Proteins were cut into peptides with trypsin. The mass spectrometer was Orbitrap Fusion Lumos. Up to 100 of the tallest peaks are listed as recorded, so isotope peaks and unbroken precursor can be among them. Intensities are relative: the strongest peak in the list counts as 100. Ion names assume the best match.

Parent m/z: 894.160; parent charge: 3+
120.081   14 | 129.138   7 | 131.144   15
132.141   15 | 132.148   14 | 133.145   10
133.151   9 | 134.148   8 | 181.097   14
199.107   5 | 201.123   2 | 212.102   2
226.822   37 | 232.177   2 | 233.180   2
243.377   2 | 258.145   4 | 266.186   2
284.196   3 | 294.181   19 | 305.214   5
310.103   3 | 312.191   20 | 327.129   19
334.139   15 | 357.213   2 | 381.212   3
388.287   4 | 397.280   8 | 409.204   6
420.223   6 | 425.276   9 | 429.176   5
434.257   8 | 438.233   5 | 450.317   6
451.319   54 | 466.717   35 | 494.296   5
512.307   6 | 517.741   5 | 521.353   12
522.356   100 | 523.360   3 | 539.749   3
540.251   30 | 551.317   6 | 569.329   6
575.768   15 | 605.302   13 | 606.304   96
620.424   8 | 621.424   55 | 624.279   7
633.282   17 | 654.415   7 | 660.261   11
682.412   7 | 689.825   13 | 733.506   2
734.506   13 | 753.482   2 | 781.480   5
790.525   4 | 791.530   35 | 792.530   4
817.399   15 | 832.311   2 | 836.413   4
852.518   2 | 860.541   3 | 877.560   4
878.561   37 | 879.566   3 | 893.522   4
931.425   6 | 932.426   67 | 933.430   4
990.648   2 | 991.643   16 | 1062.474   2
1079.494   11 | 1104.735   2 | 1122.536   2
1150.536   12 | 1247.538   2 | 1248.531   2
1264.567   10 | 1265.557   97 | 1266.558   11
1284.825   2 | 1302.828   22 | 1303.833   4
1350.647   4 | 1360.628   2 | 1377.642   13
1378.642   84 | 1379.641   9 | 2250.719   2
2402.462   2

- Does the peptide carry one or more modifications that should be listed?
  Yes, it is modified: a TMTpro tag on the N-terminus and a TMTpro tag on K20.

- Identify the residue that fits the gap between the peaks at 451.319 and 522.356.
  A gap of 71.037 fits alanine (A), residue mass 71.037.

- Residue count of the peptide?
  20 amino acid residues.

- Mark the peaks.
  451.319 -> y1 +K(tmtpro), 522.356 -> y2 +A, 621.424 -> y3 +V, 734.506 -> y4 +L, 791.530 -> y5 +G, 878.561 -> y6 +S, 991.643 -> y7 +L, 1104.735 -> y8 +L, 1302.828 -> y10 +PT, 434.257 -> b1 +(tmtpro)-E, 606.304 -> b3 +GD, 817.399 -> b5 +PN, 932.426 -> b6 +D, 1079.494 -> b7 +F, 1150.536 -> b8 +A, 1265.557 -> b9 +D, 1378.642 -> b10 +I, 1284.825 -> y10-18, 1062.474 -> b7-17, 1247.538 -> b9-18, 1360.628 -> b10-18, 1122.536 -> a8, 1350.647 -> a10, 181.097 -> int. PT-18, 199.107 -> int. PT, 201.123 -> int. LS, 212.102 -> int. PN, 258.145 -> int. LSG, 284.196 -> int. LVA, 294.181 -> int. IPT-18, 312.191 -> int. IPT, 327.129 -> int. DPN, 334.139 -> int. DFA, 357.213 -> int. SGLV, 425.276 -> int. IPTL, 512.307 -> int. PTLLS, 569.329 -> int. PTLLSG, 660.261 -> int. PNDFAD, 120.081 -> immonium F, 305.214 -> tag ion, 129.138 -> reporter, 131.144 -> reporter, 132.141 -> reporter, 132.148 -> reporter, 133.145 -> reporter, 133.151 -> reporter, 134.148 -> reporter, 523.360 -> y2+i, 792.530 -> y5+i, 879.566 -> y6+i, 933.430 -> b6+i, 1248.531 -> b9-18+i, 1266.558 -> b9+i, 1303.833 -> y10+i, 1379.641 -> b10+i

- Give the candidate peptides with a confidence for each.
  (tmtpro)-EGDPNDFADIPTLLSGLVAK(tmtpro), 0.99

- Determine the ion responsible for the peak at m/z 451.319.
  That's y1 at m/z 451.319, in other words the last residue (K), charge 1+.

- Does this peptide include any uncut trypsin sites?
  The peptide contains none.